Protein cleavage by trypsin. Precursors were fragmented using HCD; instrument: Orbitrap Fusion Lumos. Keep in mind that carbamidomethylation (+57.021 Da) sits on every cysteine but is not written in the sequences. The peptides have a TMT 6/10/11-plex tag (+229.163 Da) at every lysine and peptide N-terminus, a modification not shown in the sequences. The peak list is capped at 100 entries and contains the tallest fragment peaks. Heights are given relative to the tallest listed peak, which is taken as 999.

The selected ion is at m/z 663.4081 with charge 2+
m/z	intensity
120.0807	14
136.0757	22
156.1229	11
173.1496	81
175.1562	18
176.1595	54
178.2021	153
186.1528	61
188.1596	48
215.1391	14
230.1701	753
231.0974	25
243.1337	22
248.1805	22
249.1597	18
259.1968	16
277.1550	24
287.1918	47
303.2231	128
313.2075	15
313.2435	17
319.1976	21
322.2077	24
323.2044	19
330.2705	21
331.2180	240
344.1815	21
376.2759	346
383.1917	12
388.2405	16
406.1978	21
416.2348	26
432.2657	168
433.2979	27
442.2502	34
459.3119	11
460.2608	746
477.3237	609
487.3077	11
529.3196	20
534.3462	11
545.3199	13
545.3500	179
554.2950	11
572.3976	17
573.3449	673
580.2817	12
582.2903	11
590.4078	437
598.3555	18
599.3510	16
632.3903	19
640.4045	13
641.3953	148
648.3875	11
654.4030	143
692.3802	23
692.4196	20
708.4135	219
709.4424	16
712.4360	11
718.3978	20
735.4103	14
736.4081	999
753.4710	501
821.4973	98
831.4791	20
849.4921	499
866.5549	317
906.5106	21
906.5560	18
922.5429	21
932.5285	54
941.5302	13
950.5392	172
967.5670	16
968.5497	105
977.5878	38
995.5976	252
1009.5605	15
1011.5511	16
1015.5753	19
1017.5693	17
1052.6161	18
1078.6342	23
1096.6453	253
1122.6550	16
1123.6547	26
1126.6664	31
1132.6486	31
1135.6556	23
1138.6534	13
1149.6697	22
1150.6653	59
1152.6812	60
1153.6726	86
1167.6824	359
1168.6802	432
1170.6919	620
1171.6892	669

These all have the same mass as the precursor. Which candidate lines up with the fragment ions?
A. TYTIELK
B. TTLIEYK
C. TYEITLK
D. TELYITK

D.

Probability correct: 0.99
Marked peaks: imm(Y) 136.08, internal IT 215.14, whole tag 230.17, internal EL 243.13, internal LY-CO 249.16, internal LY 277.16, a(1)+ 303.22, b(1)+ 331.22, y(1)+ 376.28, internal ELY 406.20, a(2)+ 432.27, b(2)-H2O+ 442.25, y(2)-H2O+ 459.31, b(2)+ 460.26, y(2)+ 477.32, a(3)+ 545.35, y(3)-H2O+ 572.40, b(3)+ 573.34, y(3)+ 590.41, p-H2O++ 654.40, a(4)+ 708.41, b(4)-H2O+ 718.40, b(4)+ 736.41, y(4)+ 753.47, a(5)+ 821.50, b(5)-H2O+ 831.48, b(5)+ 849.49, y(5)+ 866.55, a(6)+ 922.54, b(6)-H2O+ 932.53, b(6)+ 950.54, y(6)-H2O+ 977.59, y(6)+ 995.60